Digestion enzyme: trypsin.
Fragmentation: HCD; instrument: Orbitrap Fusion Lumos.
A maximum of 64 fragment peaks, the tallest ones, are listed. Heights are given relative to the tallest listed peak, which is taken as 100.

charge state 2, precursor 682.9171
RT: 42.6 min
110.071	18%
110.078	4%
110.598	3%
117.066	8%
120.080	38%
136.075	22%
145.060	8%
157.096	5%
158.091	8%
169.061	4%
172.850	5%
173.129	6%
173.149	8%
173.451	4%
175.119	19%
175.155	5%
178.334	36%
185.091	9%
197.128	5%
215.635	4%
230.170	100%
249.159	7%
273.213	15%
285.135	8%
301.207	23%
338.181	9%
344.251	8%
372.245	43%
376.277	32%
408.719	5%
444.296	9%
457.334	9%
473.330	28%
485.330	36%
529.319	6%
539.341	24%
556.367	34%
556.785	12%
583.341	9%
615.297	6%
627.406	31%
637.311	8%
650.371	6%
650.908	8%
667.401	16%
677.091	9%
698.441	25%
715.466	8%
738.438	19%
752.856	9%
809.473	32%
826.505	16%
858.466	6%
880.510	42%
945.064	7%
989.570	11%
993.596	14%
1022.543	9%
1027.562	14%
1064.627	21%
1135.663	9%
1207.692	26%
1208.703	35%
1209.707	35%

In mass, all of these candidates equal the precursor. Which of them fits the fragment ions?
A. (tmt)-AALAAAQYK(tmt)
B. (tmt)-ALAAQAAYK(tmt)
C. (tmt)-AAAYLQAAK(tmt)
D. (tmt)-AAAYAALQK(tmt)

A
The b and y ions that match come to 16 for A, 10 for B, 6 for C and 6 for D.

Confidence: very high
Peak identities: 136.08 immonium Y | 230.17 cleaved tag | 273.21 a1 | 301.21 b1 | 344.25 a2 | 372.25 b2 | 376.28 y1 | 457.33 a3 | 485.33 b3 | 539.34 y2 | 556.37 b4 | 627.41 b5 | 650.37 y3-NH3 | 667.40 y3 | 698.44 b6 | 738.44 y4 | 809.47 y5 | 826.51 b7 | 880.51 y6 | 989.57 b8 | 993.60 y7 | 1064.63 y8